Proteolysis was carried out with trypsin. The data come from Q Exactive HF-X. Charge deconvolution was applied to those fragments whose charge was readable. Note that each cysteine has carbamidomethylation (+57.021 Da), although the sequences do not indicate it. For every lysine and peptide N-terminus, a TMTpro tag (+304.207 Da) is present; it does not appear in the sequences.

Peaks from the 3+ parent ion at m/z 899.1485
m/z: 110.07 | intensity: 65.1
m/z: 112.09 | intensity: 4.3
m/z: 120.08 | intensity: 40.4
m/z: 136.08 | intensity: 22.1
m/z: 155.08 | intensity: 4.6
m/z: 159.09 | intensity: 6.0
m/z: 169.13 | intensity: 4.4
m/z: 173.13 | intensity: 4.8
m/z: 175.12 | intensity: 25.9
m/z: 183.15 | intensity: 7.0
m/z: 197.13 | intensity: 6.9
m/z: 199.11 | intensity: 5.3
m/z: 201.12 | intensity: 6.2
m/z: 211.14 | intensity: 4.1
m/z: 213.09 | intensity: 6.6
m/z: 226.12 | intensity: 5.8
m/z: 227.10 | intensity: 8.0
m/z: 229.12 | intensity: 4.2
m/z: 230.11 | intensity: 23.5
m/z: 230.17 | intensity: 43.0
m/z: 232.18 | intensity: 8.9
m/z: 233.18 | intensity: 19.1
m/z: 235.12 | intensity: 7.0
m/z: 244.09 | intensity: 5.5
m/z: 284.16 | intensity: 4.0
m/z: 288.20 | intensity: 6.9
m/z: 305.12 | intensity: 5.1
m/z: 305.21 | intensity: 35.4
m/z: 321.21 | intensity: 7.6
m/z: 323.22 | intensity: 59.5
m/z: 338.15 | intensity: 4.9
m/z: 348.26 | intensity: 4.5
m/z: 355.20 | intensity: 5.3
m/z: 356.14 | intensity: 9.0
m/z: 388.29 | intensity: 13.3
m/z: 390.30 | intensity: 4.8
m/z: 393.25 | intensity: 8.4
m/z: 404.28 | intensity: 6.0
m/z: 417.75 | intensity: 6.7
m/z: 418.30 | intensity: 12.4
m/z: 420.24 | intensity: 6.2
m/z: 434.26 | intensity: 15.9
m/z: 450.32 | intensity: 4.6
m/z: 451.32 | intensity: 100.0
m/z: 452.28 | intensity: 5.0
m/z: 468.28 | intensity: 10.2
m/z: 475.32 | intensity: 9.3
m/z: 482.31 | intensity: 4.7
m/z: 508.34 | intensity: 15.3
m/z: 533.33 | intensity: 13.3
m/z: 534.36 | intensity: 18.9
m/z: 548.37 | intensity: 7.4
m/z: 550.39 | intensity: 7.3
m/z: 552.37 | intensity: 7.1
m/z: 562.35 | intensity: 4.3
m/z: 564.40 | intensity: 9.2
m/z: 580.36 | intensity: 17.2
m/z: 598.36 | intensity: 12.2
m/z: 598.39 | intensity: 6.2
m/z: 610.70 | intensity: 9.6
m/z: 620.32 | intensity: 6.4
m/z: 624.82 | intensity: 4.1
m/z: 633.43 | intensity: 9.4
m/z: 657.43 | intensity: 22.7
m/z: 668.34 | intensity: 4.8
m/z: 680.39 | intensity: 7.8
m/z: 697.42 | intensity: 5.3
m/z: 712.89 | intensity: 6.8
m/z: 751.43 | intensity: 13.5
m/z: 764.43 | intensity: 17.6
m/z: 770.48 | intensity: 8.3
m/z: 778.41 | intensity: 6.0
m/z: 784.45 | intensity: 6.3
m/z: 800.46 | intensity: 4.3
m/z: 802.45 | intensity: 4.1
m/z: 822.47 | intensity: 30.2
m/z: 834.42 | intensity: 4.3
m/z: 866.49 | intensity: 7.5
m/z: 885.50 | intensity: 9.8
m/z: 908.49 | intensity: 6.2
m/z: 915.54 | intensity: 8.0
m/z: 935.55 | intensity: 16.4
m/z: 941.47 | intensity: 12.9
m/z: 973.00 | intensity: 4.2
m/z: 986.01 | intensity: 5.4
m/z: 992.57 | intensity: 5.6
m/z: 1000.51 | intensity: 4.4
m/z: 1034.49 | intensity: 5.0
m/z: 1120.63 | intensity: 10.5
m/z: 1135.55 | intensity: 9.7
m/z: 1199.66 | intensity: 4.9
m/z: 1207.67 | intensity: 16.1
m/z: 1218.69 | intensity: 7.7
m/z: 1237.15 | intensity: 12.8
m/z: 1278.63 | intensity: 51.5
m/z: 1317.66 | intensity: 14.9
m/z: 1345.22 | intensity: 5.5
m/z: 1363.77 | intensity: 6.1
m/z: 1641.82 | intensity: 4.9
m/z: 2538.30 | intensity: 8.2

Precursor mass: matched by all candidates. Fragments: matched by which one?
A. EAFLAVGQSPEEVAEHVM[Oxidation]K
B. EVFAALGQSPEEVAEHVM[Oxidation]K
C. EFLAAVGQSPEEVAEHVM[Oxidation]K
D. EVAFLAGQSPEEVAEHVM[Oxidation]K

Answer: B
In terms of matched b and y ions, the counts are 9 for A, 14 for B, 9 for C and 12 for D.

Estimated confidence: confident, 99%
Marked peaks: 110.07 H immonium; 120.08 F immonium; 305.21 cleaved tag; 338.15 internal AEH; 356.14 internal PEE; 417.75 y4^2; 434.26 b1; 451.32 y1; 533.33 b2; 534.36 y2-64; 598.36 y2; 633.43 y3-64; 680.39 b3; 697.42 y3; 751.43 b4; 770.48 y4-64; 822.47 b5; 935.55 b6; 973.00 y15^2; 992.57 b7; 1120.63 b8; 1207.67 b9